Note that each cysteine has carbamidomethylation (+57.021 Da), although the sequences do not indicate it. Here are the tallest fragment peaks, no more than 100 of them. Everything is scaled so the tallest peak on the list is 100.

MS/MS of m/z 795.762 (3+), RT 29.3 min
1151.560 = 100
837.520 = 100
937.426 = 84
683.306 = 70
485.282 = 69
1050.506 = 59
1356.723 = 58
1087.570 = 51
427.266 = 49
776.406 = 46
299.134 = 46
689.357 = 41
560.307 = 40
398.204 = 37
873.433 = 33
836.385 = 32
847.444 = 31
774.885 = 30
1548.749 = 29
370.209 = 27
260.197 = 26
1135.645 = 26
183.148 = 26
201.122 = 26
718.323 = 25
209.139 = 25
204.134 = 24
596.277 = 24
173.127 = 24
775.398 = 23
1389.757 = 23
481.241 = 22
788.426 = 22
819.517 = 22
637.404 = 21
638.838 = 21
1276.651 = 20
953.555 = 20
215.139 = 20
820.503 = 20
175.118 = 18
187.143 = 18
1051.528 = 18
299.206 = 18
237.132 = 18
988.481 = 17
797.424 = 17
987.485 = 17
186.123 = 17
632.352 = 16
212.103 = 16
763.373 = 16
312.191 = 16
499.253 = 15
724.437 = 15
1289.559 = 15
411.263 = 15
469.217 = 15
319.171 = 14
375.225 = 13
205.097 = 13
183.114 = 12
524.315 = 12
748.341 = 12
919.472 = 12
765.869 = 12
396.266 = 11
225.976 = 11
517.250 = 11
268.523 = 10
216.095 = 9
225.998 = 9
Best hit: IGKQPITVPSNVTLTM(ox)EGQDLK
Probability correct: 99%
Could also be: n/a
Elemental formula: C103H177N27O35S; Cleavages seen: 14 of 21; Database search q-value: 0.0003; Order taken from the database: I1-K3, T7-V8, P9-N11, G18-Q19, L21-K22
Identified fragments:
| m/z | ion |
|---|---|
| 260.197 | y2 |
| 299.134 | int. PSN |
| 299.206 | b3 |
| 312.191 | int. PIT |
| 375.225 | y3 |
| 398.204 | int. VPSN |
| 411.263 | int. PITV |
| 427.266 | b4 |
| 469.217 | y8^2 |
| 499.253 | int. PSNVT |
| 517.250 | y9-17^2 |
| 524.315 | b5 |
| 560.307 | y5 |
| 637.404 | b6 |
| 689.357 | y6 |
| 765.869 | y14-18^2 |
| 774.885 | y14^2 |
| 819.517 | b8-18 |
| 820.503 | b8-17 |
| 836.385 | y7 |
| 837.520 | b8 |
| 873.433 | y8-64 |
| 937.426 | y8 |
| 1050.506 | y9 |
| 1135.645 | b11 |
| 1151.560 | y10 |
| 1548.749 | y14 |

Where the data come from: The sample is from Nicotiana benthamiana. Sample details: material: leaf. The proteins had been digested by trypsin. The fragmentation method was HCD, and the measurements were made on Q Exactive.